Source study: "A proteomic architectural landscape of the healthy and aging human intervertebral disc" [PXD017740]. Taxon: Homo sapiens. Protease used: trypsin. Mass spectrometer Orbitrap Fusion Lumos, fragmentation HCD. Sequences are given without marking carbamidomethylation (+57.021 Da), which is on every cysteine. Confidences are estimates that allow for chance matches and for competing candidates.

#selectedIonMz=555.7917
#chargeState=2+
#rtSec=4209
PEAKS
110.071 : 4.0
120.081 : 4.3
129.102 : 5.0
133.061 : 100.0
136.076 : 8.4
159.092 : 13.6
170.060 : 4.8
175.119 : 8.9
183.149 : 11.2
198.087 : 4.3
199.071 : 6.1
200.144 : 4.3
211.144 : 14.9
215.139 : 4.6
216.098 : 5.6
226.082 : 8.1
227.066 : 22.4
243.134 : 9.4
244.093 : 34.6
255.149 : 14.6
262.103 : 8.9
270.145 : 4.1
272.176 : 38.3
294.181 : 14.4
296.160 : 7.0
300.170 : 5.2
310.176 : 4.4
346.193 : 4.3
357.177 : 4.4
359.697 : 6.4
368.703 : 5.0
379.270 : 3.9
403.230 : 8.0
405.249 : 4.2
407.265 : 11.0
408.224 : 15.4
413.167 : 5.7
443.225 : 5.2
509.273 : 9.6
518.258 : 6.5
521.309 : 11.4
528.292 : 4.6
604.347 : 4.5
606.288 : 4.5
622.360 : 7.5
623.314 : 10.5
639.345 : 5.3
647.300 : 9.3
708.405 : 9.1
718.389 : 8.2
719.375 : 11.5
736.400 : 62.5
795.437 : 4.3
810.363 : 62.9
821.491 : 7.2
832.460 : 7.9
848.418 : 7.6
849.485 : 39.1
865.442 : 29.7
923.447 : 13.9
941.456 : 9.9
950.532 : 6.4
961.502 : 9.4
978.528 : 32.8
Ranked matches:
- IPPVNTNLEN	near certain
Intensity explained: 58%; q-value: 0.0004; From protein: Fibromodulin (FMOD, Q06828); Location: 308-317; Organism: Homo sapiens; Termini: one end was not made by the enzyme
Identified fragments:
| m/z | ion |
|---|---|
| 133.061 | y1+ |
| 262.103 | y2+ |
| 211.144 | b2+ |
| 407.265 | b4+ |
| 521.309 | b5+ |
| 622.360 | b6+ |
| 736.400 | b7+ |
| 849.485 | b8+ |
| 978.528 | b9+ |
| 244.093 | y2-H2O+ |
| 357.177 | y3-H2O+ |
| 604.347 | b6-H2O+ |
| 718.389 | b7-H2O+ |
| 719.375 | b7-NH3+ |
| 832.460 | b8-NH3+ |
| 961.502 | b9-NH3+ |
| 183.149 | a2+ |
| 379.270 | a4+ |
| 708.405 | a7+ |
| 821.491 | a8+ |
| 950.532 | a9+ |
| 198.087 | int. NT-H2O |
| 215.139 | int. LE-CO |
| 216.098 | int. NT |
| 243.134 | int. LE |
| 294.181 | int. PPV |
| 408.224 | int. PPVN |
| 443.225 | int. NTNL |
| 509.273 | int. PPVNT |
| 623.314 | int. PPVNTN |
| 639.345 | int. PVNTNL |